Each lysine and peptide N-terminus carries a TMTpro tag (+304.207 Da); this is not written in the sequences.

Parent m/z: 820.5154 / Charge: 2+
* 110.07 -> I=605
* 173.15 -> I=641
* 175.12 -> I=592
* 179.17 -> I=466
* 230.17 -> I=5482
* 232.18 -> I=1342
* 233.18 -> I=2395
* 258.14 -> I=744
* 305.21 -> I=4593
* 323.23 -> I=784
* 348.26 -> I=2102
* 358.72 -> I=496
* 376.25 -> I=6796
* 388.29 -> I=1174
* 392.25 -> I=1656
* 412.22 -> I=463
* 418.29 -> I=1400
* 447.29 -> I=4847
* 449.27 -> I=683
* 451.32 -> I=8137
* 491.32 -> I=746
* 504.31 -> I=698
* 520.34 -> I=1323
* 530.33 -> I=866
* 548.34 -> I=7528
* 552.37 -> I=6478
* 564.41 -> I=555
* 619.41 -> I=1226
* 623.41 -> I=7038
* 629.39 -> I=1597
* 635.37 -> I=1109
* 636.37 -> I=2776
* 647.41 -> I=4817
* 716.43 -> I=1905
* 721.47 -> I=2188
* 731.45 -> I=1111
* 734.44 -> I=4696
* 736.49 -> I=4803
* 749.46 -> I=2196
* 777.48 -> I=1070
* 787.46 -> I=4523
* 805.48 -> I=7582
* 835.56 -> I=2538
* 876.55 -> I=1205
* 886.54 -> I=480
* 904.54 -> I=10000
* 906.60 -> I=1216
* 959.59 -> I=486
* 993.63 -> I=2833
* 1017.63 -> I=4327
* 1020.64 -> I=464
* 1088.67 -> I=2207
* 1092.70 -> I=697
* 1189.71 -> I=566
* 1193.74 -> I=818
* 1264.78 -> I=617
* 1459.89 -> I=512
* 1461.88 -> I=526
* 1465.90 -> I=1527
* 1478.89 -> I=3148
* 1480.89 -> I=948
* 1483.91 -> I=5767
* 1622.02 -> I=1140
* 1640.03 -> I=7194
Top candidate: AATVSAVIATK
Assignment confidence: very high
Alternatives: -
Modifications: only the fixed ones
Molecular formula: C61[13C]14H132N14[15N]4O21
Theoretical neutral mass: 1639.0166 Da
Mass error: -0.2 ppm
Explained intensity: 73%
Cleavages seen: 10 of 10
Protein: Isoform 6 of PDZ and LIM domain protein 5 (PDLIM5, Q96HC4-6)
Position in protein: 280-290
Protein's organism: Homo sapiens
Measured neutral mass: 1639.016 Da
Termini: one end was not made by the enzyme
Annotation: 904.54 b7; 451.32 y1; 805.48 b6; 548.34 b3; 1640.03 prec; 623.41 y3; 376.25 b1; 552.37 y2; 447.29 b2; 647.41 b4; 736.49 y4; 734.44 b5; 305.21 cleaved tag; 787.46 b6-H2O; 1017.63 b8; 993.63 y7; 835.56 y5; 1088.67 b9; 348.26 a1; 716.43 b5-H2O; 629.39 b4-H2O; 520.34 a3; 619.41 a4; 906.60 y6; 876.55 a7; 777.48 a6; 530.33 b3-H2O; 1193.74 y9; 258.14 internal VSA; 1092.70 y8; 1264.78 y10; 1189.71 b10; 886.54 b7-H2O

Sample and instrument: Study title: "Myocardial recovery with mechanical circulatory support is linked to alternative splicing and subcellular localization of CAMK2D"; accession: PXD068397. The sample was obtained from Homo sapiens. Digestion enzyme: trypsin. The mass spectrometer used for acquisition was Q Exactive HF-X. The software merged each recognised isotope cluster into one peak at charge 1.